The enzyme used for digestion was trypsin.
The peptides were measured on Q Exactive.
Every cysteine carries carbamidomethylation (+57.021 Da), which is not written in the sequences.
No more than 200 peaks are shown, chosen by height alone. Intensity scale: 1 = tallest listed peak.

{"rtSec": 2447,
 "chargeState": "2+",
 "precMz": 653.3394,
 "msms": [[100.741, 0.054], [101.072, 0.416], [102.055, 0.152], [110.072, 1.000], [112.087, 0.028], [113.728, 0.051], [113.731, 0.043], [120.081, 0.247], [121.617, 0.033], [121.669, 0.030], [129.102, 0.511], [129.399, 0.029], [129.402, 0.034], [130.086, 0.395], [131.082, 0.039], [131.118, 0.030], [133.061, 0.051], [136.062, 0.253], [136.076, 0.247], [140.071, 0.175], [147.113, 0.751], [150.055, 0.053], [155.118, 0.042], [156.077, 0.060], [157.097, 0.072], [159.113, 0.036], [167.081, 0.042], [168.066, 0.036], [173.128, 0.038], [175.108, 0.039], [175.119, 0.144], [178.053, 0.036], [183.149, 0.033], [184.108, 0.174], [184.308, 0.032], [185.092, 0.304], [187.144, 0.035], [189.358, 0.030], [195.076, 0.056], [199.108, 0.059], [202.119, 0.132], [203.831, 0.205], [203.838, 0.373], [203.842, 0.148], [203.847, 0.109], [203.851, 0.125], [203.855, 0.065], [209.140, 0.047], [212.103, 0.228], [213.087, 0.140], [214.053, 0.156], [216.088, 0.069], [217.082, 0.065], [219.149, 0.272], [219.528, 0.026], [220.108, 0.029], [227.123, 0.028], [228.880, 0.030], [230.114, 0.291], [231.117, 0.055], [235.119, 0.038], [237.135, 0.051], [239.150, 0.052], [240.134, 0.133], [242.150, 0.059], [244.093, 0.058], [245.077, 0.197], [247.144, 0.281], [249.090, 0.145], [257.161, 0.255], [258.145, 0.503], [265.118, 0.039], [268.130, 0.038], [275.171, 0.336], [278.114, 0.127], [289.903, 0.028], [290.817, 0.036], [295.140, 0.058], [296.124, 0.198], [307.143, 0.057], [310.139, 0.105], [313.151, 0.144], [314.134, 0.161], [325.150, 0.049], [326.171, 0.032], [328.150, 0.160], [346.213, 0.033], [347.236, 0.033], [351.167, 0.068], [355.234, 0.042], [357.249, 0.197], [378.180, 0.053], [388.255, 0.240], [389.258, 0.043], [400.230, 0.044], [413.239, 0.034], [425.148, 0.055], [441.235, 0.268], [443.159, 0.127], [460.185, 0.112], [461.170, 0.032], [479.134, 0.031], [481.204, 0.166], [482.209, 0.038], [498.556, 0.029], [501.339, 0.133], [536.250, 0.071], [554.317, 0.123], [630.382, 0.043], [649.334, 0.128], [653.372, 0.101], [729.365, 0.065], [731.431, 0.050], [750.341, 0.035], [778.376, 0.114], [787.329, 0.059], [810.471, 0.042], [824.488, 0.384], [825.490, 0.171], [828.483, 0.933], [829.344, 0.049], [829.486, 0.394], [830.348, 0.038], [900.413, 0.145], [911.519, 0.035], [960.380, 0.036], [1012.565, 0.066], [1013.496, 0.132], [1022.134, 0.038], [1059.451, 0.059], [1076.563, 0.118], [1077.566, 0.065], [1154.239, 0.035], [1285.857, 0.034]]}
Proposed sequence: QTTM[+15.9949]PTEIIQK, confident, 99%
Modifications: oxidation on M4
Elemental formula: C55H96N14O20S
Monoisotopic mass: 1304.6646 Da
Error: -0.3 ppm
Backbone bonds with an ion: 8 of 10
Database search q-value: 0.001
Measured neutral mass: 1304.664 Da
Stretches of unproven order: Q1-T2, T3-M4
Ion assignments: a1 (101.072); imm(E) (102.055); y1-H2O (129.102); y1-NH3 (130.086); y1 (147.113); a2 (202.119); b2-H2O (212.103); b2-NH3 (213.087); b2 (230.114); b2 iso1 (231.117); y2-H2O (257.161); y2-NH3 (258.145); y2 (275.171); internal PTE-H2O (310.139); b3-H2O (313.151); b3-NH3 (314.134); internal PTE (328.150); internal IIQ (355.234); y3 (388.255); y3 iso1 (389.258); internal PTEI (441.235); b4-H2O (460.185); b4-NH3 (461.170); y4 (501.339); internal PTEII (554.317); y5 (630.382); y6 (731.431); b7-H2O (787.329); y7-H2O (810.471); y7 (828.483); y7 iso1 (829.486); b8-H2O (900.413); y8-CH4SO (911.519); y9-CH4SO (1012.565); b9-H2O (1013.496); y9 (1076.563); y9 iso1 (1077.566)